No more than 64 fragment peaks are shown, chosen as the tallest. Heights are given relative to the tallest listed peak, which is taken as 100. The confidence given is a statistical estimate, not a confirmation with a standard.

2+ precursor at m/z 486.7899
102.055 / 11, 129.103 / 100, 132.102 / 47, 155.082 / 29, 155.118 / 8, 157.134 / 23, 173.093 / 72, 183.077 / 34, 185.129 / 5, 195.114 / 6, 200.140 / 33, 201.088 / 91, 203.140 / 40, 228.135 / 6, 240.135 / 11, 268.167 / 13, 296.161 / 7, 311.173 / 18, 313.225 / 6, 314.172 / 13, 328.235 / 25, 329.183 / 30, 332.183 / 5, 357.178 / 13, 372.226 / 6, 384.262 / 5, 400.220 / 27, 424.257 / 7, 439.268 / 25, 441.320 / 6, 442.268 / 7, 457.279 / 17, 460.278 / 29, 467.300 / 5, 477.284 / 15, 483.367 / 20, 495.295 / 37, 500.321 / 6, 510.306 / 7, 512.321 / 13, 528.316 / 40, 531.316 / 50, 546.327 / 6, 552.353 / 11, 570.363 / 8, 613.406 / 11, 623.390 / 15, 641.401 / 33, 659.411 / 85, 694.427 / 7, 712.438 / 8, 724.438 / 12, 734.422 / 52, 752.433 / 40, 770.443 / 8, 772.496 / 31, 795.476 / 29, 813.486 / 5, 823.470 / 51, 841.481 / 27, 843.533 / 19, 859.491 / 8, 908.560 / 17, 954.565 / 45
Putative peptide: EAIKAKEAL
Chance of being right: 99%
Also possible: -
Calculated monoisotopic mass: 971.5651 Da
Error: +0.1 ppm
Protein: F-ATPase gamma subunit (CELE_Y69A2AR.18, Q95XJ0)
Position in protein: 209-217
Protein's organism: Caenorhabditis elegans
Precursor neutral mass: 971.565 Da
Fragment ions:
m/z 102.055: a1
m/z 132.102: y1
m/z 173.093: a2
m/z 183.077: b2-H2O
m/z 185.129: y2-H2O
m/z 200.140: internal-KA
m/z 201.088: b2
m/z 203.140: y2
m/z 296.161: b3-H2O
m/z 311.173: internal-AKE-H2O
m/z 313.225: internal-AIK
m/z 314.172: b3
m/z 328.235: internal-KAK
m/z 329.183: internal-AKE
m/z 332.183: y3
m/z 384.262: internal-AIKA
m/z 400.220: internal-AKEA
m/z 424.257: b4-H2O
m/z 441.320: internal-IKAK
m/z 442.268: b4
m/z 457.279: internal-KAKE
m/z 460.278: y4
m/z 495.295: b5-H2O
m/z 531.316: y5
m/z 613.406: a6
m/z 623.390: b6-H2O
m/z 641.401: b6
m/z 659.411: y6
m/z 752.433: b7-H2O
m/z 770.443: b7
m/z 772.496: y7
m/z 813.486: a8
m/z 823.470: b8-H2O
m/z 841.481: b8
m/z 843.533: y8

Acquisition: Sampled organism(s): Caenorhabditis elegans. The digesting enzyme was chymotrypsin.